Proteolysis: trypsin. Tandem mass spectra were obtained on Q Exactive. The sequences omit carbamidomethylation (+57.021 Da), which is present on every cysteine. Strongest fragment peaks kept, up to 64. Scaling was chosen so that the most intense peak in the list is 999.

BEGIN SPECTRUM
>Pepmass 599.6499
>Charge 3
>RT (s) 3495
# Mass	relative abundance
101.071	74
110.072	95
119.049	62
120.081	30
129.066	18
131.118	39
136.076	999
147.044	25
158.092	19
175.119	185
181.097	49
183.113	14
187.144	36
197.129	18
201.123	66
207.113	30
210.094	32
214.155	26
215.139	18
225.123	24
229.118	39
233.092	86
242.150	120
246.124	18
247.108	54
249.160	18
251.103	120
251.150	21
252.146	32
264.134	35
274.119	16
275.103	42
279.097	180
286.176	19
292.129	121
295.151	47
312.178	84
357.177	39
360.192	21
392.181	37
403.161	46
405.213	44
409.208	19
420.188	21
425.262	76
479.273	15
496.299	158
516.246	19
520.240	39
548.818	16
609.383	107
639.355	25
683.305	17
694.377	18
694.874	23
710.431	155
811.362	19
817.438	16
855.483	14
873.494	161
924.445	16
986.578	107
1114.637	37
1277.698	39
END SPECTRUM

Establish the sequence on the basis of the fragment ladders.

The precursor sits at m/z 599.6499 with charge 3+, so the neutral mass is 1795.928 Da.

y series read C-terminus first; origin at water plus a proton (19.018):
y1 175.119: +156.101 = R
y2 312.178: +137.059 = H
y3 425.262: +113.084 = L/I
y4 496.299: +71.037 = A
y5 609.383: +113.084 = L/I
y6 710.431: +101.048 = T
y7 873.494: +163.063 = Y
y8 986.578: +113.084 = L/I
y9 1114.637: +128.059 = Q
y10 1277.698: +163.061 = Y
Taking the last y ion from MH+ leaves 519.24 = an unread stretch

Starting from a proton (1.007), the b series reads from the N-terminus:
b2 279.097: +278.090 = a mass that would fit D + Y, or F + M, or M + M(+15.99)
b3 392.181: +113.084 = L/I
b4 520.240: +128.059 = Q
b5 683.305: +163.065 = Y
b6 811.362: +128.057 = Q
b7 924.445: +113.083 = L/I

What the steps support is <gap 278.090>LQYQLYTLALHR; they leave the rest open. Leu and Ile weigh the same, so both are written L.

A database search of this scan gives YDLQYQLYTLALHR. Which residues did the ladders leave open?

278.090 Da is YD, whose residues add up to 278.090.
Peptide mass: 1795.926 Da (calculated).

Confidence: 99%
Fragment matches: 175.119 y1; 312.178 y2; 425.262 y3; 496.299 y4; 609.383 y5; 710.431 y6; 873.494 y7; 986.578 y8; 1114.637 y9; 1277.698 y10; 639.355 y10^2; 817.438 y13^2; 279.097 b2; 392.181 b3; 520.240 b4; 683.305 b5; 811.362 b6; 924.445 b7; 158.092 y1-NH3; 295.151 y2-NH3; 479.273 y4-NH3; 855.483 y7-H2O; 548.818 y9-H2O^2; 694.377 y11-H2O^2; 694.874 y11-NH3^2; 251.103 a2; 187.144 internal-TL-CO; 197.129 internal-TL-H2O; 201.123 internal-DL-CO; 214.155 internal-LQ-CO; 215.139 internal-TL; 229.118 internal-DL; 242.150 internal-LQ; 251.150 internal-LH; 264.134 internal-QY-CO; 286.176 internal-TLA; 292.129 internal-QY; 357.177 internal-DLQ; 405.213 internal-LQY; 420.188 internal-QYQ; 101.071 immonium Q; 110.072 immonium H; 136.076 immonium Y